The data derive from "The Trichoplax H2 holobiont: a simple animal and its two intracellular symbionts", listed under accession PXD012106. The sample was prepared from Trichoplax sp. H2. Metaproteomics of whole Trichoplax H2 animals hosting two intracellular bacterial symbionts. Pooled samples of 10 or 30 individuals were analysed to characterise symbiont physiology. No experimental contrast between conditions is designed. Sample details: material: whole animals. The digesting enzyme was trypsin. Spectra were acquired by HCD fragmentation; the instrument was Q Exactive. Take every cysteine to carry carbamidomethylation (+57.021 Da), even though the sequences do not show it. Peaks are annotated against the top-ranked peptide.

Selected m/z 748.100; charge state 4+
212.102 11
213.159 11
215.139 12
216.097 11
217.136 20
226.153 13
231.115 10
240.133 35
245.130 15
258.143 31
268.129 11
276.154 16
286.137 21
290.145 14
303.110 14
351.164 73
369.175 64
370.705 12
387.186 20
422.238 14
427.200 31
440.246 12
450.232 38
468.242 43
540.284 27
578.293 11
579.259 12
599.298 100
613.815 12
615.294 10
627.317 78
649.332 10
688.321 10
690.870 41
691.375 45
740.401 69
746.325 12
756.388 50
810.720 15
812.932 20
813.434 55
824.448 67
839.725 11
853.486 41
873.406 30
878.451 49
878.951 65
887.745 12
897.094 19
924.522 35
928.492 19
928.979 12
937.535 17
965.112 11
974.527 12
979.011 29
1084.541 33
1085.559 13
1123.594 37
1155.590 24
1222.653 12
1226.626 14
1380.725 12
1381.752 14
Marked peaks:
ion	m/z
y(2)	290.145
y(3)	427.200
y(4)	540.284
y(5)	627.317
y(6)	740.401
y(6)^2+	370.705
y(7)	853.486
y(8)	924.522
y(9)	1084.541
y(10)	1155.590
y(10)^2+	578.293
y(11)	1226.626
y(11)^2+	613.815
y(12)^2+	649.332
y(15)^2+	813.434
y(21)^3+	810.720
AAC internal	303.110
Potential peptides: {"NSQDDFENERETNLAAACALLSIHDR": "99%"}
Backbone bonds with an ion: 13 of 25 | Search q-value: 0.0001 | Precursor neutral mass: 2988.371 Da | Order not fixed by the main ion series: N1-D5, F6-E11, T12-L14, D25-R26
Further peaks fit a co-eluting peptide: EGVTVMLMGTVGELPKPPEEK, charge 3, m/z 747.72; its peaks: y(2) 276.154, b(3) 286.137, b(4) 387.186, y(5) 599.298, y(7) 824.448, y(8) 937.535, y(10) 1123.594, y(11) 1222.653, y(13) 1380.725